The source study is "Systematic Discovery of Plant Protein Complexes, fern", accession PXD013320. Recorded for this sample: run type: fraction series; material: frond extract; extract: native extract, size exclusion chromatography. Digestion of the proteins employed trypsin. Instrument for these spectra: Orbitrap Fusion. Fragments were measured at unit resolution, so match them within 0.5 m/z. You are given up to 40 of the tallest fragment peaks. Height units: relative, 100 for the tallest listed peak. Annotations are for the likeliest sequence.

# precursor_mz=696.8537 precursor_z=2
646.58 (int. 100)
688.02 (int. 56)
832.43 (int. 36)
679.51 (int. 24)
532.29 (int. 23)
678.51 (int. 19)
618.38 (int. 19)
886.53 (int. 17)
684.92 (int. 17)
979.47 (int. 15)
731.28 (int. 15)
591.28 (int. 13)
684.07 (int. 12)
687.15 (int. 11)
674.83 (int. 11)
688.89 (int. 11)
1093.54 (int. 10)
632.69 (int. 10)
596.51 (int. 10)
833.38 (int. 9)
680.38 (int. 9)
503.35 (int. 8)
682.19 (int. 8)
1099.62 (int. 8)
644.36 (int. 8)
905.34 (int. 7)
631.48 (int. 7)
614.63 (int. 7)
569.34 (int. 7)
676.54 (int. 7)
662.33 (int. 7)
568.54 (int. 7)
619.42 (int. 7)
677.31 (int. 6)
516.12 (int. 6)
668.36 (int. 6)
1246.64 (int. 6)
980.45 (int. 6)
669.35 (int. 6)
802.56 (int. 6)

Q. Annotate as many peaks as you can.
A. 503.35 (y4+), 618.38 (y5+ +D), 731.28 (y6+ +L), 832.43 (y7+ +T), 979.47 (y8+ +F), 1093.54 (y9+ +N), 662.33 (b6+), 1246.64 (b11+), 631.48 (y11-H2O++), 644.36 (b6-H2O+), 1099.62 (b10-H2O+), 688.02 (precursor-H2O++), 619.42 (y5+ iso1), 833.38 (y7+ iso1), 980.45 (y8+ iso1)

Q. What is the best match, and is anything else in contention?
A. IGENFTLDNLEK, probability 99%

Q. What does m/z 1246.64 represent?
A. m/z 1246.64, ion b11+, the first 11 residues (IGENFTLDNLE), charge 1+.